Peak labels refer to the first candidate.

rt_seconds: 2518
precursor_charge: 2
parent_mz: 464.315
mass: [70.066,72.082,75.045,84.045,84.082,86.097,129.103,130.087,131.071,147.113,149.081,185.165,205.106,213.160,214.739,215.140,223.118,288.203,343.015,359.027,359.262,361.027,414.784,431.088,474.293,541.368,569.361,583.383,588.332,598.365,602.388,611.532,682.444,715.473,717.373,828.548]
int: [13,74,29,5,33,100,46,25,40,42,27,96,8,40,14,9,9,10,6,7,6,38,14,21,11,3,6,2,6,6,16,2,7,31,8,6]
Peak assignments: 86.10 [L/I immonium], 185.17 [a2], 72.08 [V immonium], 129.10 [y1-H2O], 147.11 [y1], 213.16 [b2], 84.08 [K-NH3 immonium], 715.47 [y6], 130.09 [y1-NH3], 602.39 [y5], 414.78 [y7^2], 474.29 [y4], 682.44 [b6], 569.36 [b5], 828.55 [y7], 359.26 [y3], 541.37 [a5]
First choice: VLLKDLVK
How sure: high, 99%
Matched intensity: 68% | Backbone bonds with an ion: 7 of 7 | From protein: Small ribosomal subunit protein eS1 (RPS3A, O97313) | Residues: 179-186 | Taxon: Plasmodium falciparum | Neutral mass: 926.615 Da | Residues the ladder does not order: none

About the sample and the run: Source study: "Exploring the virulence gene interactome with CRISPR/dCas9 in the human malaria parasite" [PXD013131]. Biological source: Plasmodium falciparum 3D7. Protein cleavage by trypsin. The measurements used Q Exactive HF-X as the mass spectrometer and HCD for fragmentation.